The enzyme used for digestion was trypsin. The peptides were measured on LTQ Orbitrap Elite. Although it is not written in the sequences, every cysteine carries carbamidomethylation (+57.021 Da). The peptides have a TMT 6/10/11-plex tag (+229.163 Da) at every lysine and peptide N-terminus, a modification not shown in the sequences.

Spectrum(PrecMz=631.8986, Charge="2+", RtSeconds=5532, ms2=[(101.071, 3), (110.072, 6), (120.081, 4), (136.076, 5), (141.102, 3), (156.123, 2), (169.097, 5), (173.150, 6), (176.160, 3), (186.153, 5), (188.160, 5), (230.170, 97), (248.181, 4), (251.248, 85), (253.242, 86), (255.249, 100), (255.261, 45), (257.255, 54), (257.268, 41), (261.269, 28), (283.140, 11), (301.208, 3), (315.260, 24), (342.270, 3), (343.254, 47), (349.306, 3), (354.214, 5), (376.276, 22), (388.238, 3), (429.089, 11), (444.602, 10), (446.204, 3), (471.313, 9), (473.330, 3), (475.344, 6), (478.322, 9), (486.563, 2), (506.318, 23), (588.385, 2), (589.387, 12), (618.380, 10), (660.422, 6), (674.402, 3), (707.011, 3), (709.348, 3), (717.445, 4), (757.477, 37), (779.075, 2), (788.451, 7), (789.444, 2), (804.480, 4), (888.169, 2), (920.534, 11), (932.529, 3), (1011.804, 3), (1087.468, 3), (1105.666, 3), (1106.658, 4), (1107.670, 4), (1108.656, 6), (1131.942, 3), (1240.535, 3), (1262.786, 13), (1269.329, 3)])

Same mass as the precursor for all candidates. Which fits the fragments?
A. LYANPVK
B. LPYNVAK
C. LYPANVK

Choose C, LYPANVK. Series b and y, matched ions: 7 for A, 4 for B and 10 for C.

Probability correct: 0.99
Annotated peaks: Imm-Y (136.08), cleaved tag (230.17), int PAN (283.14), a1 (315.26), b1 (343.25), y1 (376.28), int YPAN (446.20), y2 (475.34), a2 (478.32), b2 (506.32), y3 (589.39), y4 (660.42), b4 (674.40), y5 (757.48), b5 (788.45), y6 (920.53), parent (1262.79)